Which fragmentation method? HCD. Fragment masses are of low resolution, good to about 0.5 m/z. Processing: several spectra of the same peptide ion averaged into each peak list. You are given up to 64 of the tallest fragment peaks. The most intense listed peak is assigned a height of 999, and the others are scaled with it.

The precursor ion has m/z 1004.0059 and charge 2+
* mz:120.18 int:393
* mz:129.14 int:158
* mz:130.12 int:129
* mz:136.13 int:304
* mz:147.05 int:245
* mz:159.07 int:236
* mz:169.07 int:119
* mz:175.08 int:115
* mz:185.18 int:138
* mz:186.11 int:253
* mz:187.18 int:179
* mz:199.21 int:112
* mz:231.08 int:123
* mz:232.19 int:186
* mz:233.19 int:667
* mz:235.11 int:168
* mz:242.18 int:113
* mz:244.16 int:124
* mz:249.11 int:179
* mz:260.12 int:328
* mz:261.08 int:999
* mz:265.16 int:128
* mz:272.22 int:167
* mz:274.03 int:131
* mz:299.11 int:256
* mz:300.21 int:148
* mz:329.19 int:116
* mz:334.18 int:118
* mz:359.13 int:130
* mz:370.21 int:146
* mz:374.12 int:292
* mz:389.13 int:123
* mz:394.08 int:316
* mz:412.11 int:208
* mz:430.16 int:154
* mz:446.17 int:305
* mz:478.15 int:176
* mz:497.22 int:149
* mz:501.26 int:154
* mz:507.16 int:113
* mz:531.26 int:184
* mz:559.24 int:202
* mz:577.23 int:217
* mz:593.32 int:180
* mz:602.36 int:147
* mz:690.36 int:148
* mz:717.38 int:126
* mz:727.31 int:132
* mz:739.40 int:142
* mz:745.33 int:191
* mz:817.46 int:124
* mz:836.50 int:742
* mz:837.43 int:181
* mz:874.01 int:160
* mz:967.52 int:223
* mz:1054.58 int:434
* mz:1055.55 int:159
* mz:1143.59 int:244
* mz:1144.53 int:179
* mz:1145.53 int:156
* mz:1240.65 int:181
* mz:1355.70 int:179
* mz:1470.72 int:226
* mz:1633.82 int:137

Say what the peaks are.
120.18 [Imm-F] | 129.14 [y1-H2O] | 136.13 [Imm-Y] | 147.05 [y1] | 159.07 [Imm-W] | 233.19 [a2] | 242.18 [y2-H2O] | 260.12 [y2] | 261.08 [b2] | 359.13 [y3] | 374.12 [b3] | 430.16 [y4] | 501.26 [y5] | 602.36 [y6] | 739.40 [y7] | 817.46 [y14++] | 836.50 [y8] | 837.43 [y8 isotope] | 874.01 [y15++] | 967.52 [y9] | 1054.58 [y10] | 1055.55 [y10 isotope] | 1240.65 [y11] | 1355.70 [y12] | 1470.72 [y13] | 1633.82 [y14]

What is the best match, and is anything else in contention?
IFLYDDWSMPHTAAVLK - very high, 99%

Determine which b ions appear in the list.
b2 and b3.

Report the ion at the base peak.
The m/z 261.08 peak is b2, meaning the first 2 residues (IF), charge 1+.

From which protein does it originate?
Auxin-binding protein 1 (ABP1, P13689), residues 168 to 184.

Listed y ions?
y1, y2, y3, y4, y5, y6, y7, y8, y9, y10, y11, y12, y13, y14 and y15.